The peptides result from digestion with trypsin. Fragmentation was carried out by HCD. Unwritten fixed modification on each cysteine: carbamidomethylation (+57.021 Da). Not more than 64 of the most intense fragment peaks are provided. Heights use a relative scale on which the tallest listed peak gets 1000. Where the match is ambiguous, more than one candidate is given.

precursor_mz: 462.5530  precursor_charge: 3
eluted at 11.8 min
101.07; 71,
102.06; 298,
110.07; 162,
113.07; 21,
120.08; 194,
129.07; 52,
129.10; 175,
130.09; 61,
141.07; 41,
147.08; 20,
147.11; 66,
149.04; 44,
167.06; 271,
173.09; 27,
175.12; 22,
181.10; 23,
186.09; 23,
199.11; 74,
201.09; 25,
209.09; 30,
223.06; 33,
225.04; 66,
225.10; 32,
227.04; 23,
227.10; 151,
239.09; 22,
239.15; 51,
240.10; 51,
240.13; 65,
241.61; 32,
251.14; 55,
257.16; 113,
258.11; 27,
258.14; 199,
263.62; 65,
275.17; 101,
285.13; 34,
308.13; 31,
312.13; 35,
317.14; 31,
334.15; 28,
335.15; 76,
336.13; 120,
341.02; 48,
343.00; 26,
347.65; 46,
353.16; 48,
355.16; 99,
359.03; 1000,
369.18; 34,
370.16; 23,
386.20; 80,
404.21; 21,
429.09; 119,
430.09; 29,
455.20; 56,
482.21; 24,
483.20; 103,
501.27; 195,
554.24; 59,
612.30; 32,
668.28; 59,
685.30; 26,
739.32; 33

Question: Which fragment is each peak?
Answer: 147.11 is y1 +K, 275.17 is y2 +Q, 404.21 is y3 +E, 501.27 is y4 +P, 251.14 is y4^2+, 353.16 is b3 +QSH, 685.30 is b6 +FAN, 129.10 is y1-H2O, 130.09 is y1-NH3, 257.16 is y2-H2O, 258.14 is y2-NH3, 386.20 is y3-H2O, 612.30 is y5-H2O, 335.15 is b3-H2O, 336.13 is b3-NH3, 482.21 is b4-H2O, 483.20 is b4-NH3, 241.61 is b4-H2O^2+, 554.24 is b5-NH3, 668.28 is b6-NH3, 334.15 is b6-H2O^2+, 739.32 is b7-NH3, 370.16 is b7-NH3^2+, 101.07 is a1, 355.16 is int PEQ, 102.06 is imm(E), 110.07 is imm(H), 120.08 is imm(F)

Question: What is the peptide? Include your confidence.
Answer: QSHFANAEPEQK
Estimated probability: 0.99

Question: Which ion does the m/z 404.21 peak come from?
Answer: The ion y3 accounts for m/z 404.21: the last 3 residues (EQK), charge 1+.